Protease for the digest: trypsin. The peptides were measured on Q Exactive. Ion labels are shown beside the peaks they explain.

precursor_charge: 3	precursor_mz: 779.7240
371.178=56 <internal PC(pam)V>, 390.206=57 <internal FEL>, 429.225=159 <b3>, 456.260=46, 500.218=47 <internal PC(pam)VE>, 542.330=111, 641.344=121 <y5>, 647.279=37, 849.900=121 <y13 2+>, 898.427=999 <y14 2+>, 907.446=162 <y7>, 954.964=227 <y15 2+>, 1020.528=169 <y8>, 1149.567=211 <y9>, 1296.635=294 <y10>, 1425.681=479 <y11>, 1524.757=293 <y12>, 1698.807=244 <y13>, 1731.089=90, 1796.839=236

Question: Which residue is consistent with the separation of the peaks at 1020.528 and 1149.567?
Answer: gap=129.039; residue=glutamate (E); residue mass=129.043

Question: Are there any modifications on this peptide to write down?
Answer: Affirmative: propionamide on C6.

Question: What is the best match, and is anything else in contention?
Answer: NKWIPC(pam)VEFELEHGFVYR
Probability correct: 90%

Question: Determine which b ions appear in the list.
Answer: b3.

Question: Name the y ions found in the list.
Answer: y5, y7, y8, y9, y10, y11, y12, y13, y14 and y15.

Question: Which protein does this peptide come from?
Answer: Ribulose bisphosphate carboxylase small subunit 2B, chloroplastic (RBCS-2B, P10797), residues 91 to 108 (shared; other genes: 4).